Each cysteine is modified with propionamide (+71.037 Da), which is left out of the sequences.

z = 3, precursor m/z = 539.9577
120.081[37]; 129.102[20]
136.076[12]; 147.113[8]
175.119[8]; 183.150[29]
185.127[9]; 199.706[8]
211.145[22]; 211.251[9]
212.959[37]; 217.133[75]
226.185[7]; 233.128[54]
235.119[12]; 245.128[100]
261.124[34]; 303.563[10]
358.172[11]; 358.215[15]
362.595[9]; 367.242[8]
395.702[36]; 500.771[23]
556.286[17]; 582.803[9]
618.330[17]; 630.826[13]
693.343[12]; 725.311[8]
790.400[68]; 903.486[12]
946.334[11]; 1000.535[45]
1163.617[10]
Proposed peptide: PFLPYPLPHFAYR
Match confidence: almost certain, 99%
Mods: none; Molecular formula: C83H112N18O16; Mass error: +0.6 ppm; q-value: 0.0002; Taxon: Bos taurus; Neutral mass: 1616.851 Da
Assignments: F immonium 120.08 | Y immonium 136.08 | y1 175.12 | internal-LP-CO 183.15 | internal-LP 211.15 | a2 217.13 | internal-PY-CO 233.13 | internal-PH 235.12 | b2 245.13 | internal-PY 261.12 | b3 358.22 | y6++ 395.70 | y8++ 500.77 | y4 556.29 | b5 618.33 | y10++ 630.83 | y5 693.34 | y6 790.40 | y7 903.49 | y8 1000.54 | y9 1163.62

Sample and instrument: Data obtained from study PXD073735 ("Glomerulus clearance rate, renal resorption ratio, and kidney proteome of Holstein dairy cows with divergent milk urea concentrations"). Material from Bos taurus was analysed. Sample details: strain: German Holstein; material: kidney cortex and medulla; medium: total mixed ration, 15% crude protein. For digestion, trypsin was used. Note that the instrument was Q Exactive HF.